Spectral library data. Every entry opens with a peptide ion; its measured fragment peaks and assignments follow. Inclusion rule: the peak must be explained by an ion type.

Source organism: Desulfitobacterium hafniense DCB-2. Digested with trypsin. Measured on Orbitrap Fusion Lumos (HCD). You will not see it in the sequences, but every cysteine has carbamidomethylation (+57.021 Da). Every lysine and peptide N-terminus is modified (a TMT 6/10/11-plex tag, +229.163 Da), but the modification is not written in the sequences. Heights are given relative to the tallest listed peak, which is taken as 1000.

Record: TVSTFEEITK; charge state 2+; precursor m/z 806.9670
120.0810, 59 <Imm-F>
230.1708, 1000 <tag ion>
277.1192, 52 <FE internal>
303.2240, 204 <a1>
331.2192, 525 <b1>
358.2664, 36 <y1-H2O>
376.2773, 344 <y1>
402.2932, 145 <a2>
406.1624, 52 <FEE internal>
430.2884, 313 <b2>
477.3258, 403 <y2>
489.3259, 54 <a3>
499.3100, 39 <b3-H2O>
517.3209, 252 <b3>
590.3738, 94 <a4>
590.4103, 200 <y3>
600.3585, 98 <b4-H2O>
618.3687, 230 <b4>
701.4432, 34 <y4-H2O>
719.4534, 218 <y4>
737.4426, 92 <a5>
747.4278, 71 <b5-H2O>
765.4377, 194 <b5>
797.9615, 96 <precursor-H2O++>
848.4958, 175 <y5>
866.4875, 95 <a6>
894.4811, 406 <b6>
995.5635, 121 <y6>
1005.5151, 47 <b7-H2O>
1023.5241, 648 <b7>
1096.6136, 138 <y7>
1108.6145, 60 <a8>
1136.6086, 215 <b8>
1165.6362, 39 <y8-H2O>
1183.6460, 262 <y8>
1219.6464, 37 <b9-H2O>
1237.6548, 81 <b9>
1282.7142, 131 <y9>
Match confidence: near certain, 99%